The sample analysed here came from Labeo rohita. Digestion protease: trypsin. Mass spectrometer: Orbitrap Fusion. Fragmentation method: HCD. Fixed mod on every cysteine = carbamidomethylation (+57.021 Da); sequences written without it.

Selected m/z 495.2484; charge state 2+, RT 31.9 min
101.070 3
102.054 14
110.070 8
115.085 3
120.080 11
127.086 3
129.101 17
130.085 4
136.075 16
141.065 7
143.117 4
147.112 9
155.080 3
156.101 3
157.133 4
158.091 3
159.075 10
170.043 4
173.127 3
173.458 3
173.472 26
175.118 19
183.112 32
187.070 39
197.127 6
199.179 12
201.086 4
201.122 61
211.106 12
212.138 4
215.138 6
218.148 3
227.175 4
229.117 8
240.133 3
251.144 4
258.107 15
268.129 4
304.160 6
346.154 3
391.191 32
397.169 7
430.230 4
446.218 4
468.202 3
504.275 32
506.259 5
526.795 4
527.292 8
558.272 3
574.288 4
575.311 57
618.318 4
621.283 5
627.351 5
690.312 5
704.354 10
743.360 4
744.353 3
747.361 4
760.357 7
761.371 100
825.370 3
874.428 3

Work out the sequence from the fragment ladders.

Precursor m/z = 495.2484, charge = 2+, neutral mass = 988.482 Da.

The y ions, taken from the C-terminus, build up from water plus a proton (19.018):
y1 175.118: +156.100 = R
y2 304.160: +129.042 = E
y3 391.191: +87.031 = S
y4 504.275: +113.084 = L/I
y5 575.311: +71.036 = A
y6 704.354: +129.043 = E
y7 761.371: +57.017 = G
The gap from the last y ion to the whole peptide (MH+) is 228.12, which corresponds to a gap that fits D + L/I, or E + V (order open)

Reading, N- to C-terminus: [228.12 Da]GEALSER (unresolved stretches are given as masses). L = Leu or Ile.

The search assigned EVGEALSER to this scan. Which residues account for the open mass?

EV weighs 228.111, for the gap of 228.12.
Peptide mass: 988.483 Da (calculated).

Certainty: very strong
Peaks accounted for:
- y1+ +R, 175.12
- y2+ +E, 304.16
- y3+ +S, 391.19
- y4+ +L, 504.28
- y5+ +A, 575.31
- y6+ +E, 704.35
- y7+ +G, 761.37
- b2+ +EV, 229.12
- y1-NH3+, 158.09
- y7-H2O+, 743.36
- y7-NH3+, 744.35
- b2-H2O+, 211.11
- b3-H2O+, 268.13
- b4-H2O+, 397.17
- b5-H2O+, 468.20
- a1+, 102.05
- a2+, 201.12
- int. GE-CO, 159.08
- int. GE, 187.07
- int. EA, 201.09
- int. GEA, 258.11